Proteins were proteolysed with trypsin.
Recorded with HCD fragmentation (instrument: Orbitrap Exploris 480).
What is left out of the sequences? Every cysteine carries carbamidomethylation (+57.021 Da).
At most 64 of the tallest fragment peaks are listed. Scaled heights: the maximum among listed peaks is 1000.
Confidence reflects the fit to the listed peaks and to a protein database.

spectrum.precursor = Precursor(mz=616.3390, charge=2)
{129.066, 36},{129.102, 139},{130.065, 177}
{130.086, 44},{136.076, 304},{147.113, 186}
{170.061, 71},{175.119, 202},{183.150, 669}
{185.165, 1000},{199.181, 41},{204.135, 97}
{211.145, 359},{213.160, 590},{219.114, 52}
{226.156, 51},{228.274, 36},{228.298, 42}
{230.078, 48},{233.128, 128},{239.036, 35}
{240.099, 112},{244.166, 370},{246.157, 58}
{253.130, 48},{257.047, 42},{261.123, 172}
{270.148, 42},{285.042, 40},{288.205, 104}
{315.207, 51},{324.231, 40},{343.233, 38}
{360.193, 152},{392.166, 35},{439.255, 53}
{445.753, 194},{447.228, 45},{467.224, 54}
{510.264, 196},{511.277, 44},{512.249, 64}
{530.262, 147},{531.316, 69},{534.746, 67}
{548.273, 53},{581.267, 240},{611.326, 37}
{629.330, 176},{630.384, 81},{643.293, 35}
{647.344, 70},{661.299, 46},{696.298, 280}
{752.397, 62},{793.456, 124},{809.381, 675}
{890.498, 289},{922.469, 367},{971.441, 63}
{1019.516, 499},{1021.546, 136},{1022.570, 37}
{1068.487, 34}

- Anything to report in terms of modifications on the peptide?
  No, there is none to report.

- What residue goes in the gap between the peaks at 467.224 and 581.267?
  For a gap of 114.043, the match is asparagine (N), with residue mass 114.043.

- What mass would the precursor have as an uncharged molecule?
  1230.663 Da = 2 × (m/z − 1.00728).

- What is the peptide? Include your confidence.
  IVPLLDNYER
Probability: 0.99

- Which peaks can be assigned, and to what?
  136.076 -> immonium Y | 175.119 -> y(1) | 183.150 -> PL-CO internal | 185.165 -> a(2) | 211.145 -> PL internal | 213.160 -> b(2) | 230.078 -> DN internal | 324.231 -> PLL internal | 439.255 -> PLLD internal | 467.224 -> y(3) | 510.264 -> y(8)^2 | 581.267 -> y(4) | 696.298 -> y(5) | 809.381 -> y(6) | 922.469 -> y(7) | 1019.516 -> y(8)

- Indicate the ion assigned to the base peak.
  The m/z 185.165 peak is a(2), meaning the first 2 residues (IV), charge 1+, minus CO.

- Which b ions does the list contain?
  b2.

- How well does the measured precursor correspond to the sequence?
  The deviation from the calculated m/z of 616.3377 is +2.1 ppm.

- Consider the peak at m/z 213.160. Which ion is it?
  m/z 213.160 is labelled b(2), which refers to the first 2 residues (IV), charge 1+.